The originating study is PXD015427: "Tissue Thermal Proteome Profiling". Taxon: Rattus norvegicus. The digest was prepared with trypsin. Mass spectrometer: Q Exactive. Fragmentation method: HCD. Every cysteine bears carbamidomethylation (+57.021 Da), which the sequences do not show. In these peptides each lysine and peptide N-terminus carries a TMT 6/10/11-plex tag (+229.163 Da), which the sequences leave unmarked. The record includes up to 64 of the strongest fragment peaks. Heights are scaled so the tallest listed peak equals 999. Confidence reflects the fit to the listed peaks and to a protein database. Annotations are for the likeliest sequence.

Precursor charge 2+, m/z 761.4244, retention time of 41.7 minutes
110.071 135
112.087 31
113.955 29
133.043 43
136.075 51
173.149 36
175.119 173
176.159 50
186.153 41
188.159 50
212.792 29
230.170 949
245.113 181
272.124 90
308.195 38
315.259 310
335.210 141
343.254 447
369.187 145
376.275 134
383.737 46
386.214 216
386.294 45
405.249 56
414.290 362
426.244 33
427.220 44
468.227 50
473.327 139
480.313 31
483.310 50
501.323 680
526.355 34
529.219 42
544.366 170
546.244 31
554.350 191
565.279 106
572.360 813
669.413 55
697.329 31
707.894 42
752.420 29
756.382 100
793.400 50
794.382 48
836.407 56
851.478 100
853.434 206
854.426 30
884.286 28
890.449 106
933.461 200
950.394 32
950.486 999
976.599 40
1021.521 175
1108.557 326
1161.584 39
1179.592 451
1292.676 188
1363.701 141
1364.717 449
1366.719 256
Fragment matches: 950.486 [y9], 230.170 [cleaved tag], 572.360 [b4], 501.323 [b3], 1179.592 [y12], 343.254 [b1], 414.290 [b2], 1108.557 [y11], 315.259 [a1], 386.214 [y4], 853.434 [y8], 933.461 [y9-NH3], 554.350 [b4-H2O], 1021.521 [y10], 175.119 [y1], 544.366 [a4], 369.187 [y4-NH3], 473.327 [a3], 565.279 [int PPPLC], 756.382 [y7], 836.407 [y8-NH3], 405.249 [int PPPL], 669.413 [b5], 483.310 [b3-H2O], 468.227 [int PPLC], 386.294 [a2], 427.220 [y8++], 133.043 [immonium C(cam)], 529.219 [y5-NH3], 976.599 [b8], 1161.584 [y12-H2O], 308.195 [int PPL], 546.244 [y5], 112.087 [immonium R-NH3], 752.420 [p-H2O++]
Candidate peptides:
- LASAPPPLCPGGR (confidence 0.99)
Calculated mass: 1520.8336 Da
Matched intensity: 75%
Bonds covered: 9 of 12
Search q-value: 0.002
Protein: 5'-3' exonuclease PLD3 (Pld3, Q5FVH2)
Position in protein: 290-302
Measured neutral mass: 1520.834 Da
Order not shown by the fragments: P7-L8, P10-G12